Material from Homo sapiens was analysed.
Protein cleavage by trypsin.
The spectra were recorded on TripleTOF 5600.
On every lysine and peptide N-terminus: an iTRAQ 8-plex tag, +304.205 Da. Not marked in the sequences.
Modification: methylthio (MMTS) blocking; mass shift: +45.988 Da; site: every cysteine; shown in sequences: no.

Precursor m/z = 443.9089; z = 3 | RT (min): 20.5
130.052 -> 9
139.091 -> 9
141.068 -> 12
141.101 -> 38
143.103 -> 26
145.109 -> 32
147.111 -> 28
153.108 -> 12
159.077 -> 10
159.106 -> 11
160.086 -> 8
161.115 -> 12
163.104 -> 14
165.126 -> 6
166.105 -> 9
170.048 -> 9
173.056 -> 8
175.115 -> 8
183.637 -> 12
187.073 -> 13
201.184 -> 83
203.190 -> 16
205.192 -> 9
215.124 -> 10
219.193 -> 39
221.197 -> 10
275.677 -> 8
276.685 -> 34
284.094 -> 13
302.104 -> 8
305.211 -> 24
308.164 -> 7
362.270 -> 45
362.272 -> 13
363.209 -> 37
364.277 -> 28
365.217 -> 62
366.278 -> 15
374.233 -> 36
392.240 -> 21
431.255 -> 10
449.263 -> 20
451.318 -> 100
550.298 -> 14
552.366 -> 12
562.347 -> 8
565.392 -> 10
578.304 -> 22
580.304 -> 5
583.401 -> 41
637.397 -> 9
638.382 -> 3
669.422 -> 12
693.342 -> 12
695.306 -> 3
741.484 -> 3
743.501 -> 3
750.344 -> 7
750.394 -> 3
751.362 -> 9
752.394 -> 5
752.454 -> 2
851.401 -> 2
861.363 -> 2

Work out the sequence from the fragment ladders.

For precursor m/z 443.9089 and charge 3+: neutral mass 1328.705 Da.

The b series is read from the N-terminus and starts from a proton (1.007):
b1 392.240: +391.233 = S with the terminal +304.21
b2 449.263: +57.023 = G
b3 578.304: +129.041 = E
b4 693.342: +115.038 = D
b5 750.344: +57.002 = G
Remainder from the last b ion to MH+ minus water: 561.36 = tentatively E + K(+304.21), order unknown

Partial sequence: SGEDG{561.36}.

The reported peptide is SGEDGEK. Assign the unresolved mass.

Gap 561.36 -> EK[+304.2054] (561.343)
Peptide mass: 1328.703 Da (calculated).

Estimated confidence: confident, 99%
Assigned peaks: y1 = 451.32; whole tag = 305.21; b3 = 578.30; b1 = 392.24; b2 = 449.26; b4 = 693.34; b2-H2O = 431.26; y2-H2O = 562.35; b5 = 750.34; y4 = 752.39